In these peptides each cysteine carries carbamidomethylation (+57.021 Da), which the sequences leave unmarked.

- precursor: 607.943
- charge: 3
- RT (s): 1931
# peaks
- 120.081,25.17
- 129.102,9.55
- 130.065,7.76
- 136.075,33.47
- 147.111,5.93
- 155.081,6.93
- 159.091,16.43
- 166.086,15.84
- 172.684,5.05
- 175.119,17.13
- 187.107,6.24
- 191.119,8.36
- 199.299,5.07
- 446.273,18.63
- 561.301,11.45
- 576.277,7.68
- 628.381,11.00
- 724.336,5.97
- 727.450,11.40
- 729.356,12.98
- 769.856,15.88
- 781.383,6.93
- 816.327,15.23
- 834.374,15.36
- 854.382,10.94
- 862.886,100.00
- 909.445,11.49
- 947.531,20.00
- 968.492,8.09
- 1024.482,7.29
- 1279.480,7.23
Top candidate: PGEGDRWDQGYDVTAR (confident)
Modifications: none; Calculated mass: 1820.8078 Da; Explained intensity: 59%; Bond coverage: 9 of 15; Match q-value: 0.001; Order taken from the database: G4-W7, G10-Y11, V13-A15
Peak labels: 136.075 (imm(Y)), 155.081 (b2), 159.091 (imm(W)), 175.119 (y1), 446.273 (y4), 561.301 (y5), 769.856 (y13++), 781.383 (y7), 834.374 (y14++), 854.382 (y15-NH3++), 862.886 (y15++), 909.445 (y8), 1024.482 (y9)

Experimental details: Source species: Olea europaea subsp. europaea. The sample: strain: cultivar Galega vulgar, embryogenic line; material: conditioned culture medium (secretome). Digested with trypsin. Acquisition was done on Orbitrap Exploris 240.